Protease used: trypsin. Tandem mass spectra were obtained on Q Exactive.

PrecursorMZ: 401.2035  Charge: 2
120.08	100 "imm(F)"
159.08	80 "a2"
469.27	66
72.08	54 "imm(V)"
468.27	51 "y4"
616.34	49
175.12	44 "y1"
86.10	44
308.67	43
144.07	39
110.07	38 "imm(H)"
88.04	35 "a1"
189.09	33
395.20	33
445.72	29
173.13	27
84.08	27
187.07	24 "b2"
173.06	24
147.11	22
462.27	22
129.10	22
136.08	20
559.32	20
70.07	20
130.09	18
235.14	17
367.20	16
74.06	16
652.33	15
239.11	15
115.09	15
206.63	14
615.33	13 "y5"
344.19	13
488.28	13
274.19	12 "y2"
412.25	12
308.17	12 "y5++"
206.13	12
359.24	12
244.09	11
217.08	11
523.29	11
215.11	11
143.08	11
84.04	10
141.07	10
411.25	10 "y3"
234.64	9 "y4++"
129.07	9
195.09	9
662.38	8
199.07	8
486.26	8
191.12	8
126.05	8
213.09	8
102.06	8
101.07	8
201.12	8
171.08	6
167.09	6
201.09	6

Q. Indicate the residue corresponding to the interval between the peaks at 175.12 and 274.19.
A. A gap of 99.07 fits valine (V), residue mass 99.07.

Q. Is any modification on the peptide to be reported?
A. None to report.

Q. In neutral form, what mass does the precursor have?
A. From (m/z − 1.00728) × 2 we get 800.392 Da.

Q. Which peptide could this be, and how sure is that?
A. DAFGHVR
Confidence: 0.98

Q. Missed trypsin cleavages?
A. None present.